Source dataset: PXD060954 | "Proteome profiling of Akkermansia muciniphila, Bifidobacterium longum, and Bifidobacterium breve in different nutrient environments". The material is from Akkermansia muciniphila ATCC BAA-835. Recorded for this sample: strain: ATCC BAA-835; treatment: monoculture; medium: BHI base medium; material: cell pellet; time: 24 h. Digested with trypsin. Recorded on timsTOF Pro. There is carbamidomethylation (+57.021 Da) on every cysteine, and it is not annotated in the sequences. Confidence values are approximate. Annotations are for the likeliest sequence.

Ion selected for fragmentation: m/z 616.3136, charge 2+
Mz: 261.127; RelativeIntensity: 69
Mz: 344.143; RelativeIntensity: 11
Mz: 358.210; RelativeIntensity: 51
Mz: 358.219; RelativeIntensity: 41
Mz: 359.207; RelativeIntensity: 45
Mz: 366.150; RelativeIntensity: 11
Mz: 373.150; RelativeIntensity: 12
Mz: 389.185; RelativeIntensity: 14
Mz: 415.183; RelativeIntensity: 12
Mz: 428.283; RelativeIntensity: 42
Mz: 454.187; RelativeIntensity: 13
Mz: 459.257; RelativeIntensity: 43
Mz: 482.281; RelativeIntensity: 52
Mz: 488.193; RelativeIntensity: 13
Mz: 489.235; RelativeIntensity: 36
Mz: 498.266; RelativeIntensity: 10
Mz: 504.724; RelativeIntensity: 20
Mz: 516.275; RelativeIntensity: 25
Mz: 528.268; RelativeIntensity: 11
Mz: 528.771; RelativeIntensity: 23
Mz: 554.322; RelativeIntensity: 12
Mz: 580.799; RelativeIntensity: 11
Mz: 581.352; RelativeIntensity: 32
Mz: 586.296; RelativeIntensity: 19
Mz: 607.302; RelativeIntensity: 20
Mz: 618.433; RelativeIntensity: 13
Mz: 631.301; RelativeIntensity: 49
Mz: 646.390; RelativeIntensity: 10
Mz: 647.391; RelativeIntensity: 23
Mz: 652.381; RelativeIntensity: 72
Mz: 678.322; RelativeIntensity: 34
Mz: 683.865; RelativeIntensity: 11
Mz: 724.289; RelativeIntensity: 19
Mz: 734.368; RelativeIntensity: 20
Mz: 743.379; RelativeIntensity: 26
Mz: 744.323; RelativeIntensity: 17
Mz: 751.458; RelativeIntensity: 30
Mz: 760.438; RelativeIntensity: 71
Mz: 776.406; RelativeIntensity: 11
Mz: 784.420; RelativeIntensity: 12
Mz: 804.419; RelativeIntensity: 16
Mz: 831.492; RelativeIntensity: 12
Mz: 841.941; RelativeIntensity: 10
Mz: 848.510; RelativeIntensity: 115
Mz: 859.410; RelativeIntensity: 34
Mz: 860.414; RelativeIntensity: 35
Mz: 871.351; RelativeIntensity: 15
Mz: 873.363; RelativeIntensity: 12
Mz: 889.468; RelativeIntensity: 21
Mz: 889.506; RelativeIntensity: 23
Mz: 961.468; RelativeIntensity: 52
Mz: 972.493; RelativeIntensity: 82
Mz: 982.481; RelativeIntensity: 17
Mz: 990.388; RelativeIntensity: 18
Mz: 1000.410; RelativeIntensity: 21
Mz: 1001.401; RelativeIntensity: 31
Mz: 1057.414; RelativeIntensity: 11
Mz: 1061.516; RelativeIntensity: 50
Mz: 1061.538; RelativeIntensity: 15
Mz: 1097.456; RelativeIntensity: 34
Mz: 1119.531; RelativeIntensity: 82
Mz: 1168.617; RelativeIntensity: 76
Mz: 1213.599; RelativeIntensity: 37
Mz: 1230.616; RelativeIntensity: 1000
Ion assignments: y4 428.283, b5-H2O 454.187, y12++ 580.799, precursor-H2O++ 607.302, y6 646.390, y8 760.438, y9 889.468, y11 1061.516
Proposed sequence: AVGDEGGFAPALK [80%]
Neutral mass: 1230.613 Da